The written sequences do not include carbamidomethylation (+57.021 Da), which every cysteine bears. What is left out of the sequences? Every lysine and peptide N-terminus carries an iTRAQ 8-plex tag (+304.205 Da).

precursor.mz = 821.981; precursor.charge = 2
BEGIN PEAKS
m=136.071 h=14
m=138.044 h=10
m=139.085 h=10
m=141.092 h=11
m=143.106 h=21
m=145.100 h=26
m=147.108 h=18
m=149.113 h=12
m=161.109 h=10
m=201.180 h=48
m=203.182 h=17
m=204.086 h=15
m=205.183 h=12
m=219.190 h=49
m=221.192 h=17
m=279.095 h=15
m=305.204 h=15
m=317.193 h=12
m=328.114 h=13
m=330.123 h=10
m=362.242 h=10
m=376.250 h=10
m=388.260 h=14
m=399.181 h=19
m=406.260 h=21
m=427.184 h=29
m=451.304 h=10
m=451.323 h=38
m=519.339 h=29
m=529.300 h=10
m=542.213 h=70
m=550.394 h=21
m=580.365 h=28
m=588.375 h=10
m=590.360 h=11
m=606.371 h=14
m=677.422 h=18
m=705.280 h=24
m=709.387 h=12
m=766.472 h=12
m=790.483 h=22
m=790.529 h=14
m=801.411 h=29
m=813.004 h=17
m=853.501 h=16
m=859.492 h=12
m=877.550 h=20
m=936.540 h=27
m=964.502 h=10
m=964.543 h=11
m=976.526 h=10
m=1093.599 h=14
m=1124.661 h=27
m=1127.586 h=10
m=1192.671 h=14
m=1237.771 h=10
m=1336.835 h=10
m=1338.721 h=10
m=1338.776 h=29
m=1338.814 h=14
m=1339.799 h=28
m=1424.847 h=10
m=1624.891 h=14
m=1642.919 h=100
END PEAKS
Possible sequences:
#1 TISAISSEVK | 0.99
Formula: C58[13C]14H127N17[15N]2O23; Matched intensity: 23%; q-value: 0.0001; Protein match: Acetyltransferase component of pyruvate dehydrogenase complex (Ahy_B09g098673, A0A444XRV9); Position in protein: 518-527; Neutral mass: 1641.947 Da; Residues whose order the peaks leave open: none
Identified fragments:
| m/z | ion |
|---|---|
| 406.260 | b1 |
| 451.323 | y1 |
| 519.339 | b2 |
| 550.394 | y2 |
| 588.375 | b3-H2O |
| 606.371 | b3 |
| 677.422 | b4 |
| 766.472 | y4 |
| 790.483 | b5 |
| 813.004 | parent-H2O++ |
| 853.501 | y5 |
| 964.543 | b7 |
| 1093.599 | b8 |
| 1124.661 | y8 |
| 1192.671 | b9 |

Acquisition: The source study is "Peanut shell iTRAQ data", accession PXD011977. Organism of origin: Arachis hypogaea. Digestion enzyme: trypsin. The instrument used was TripleTOF 5600.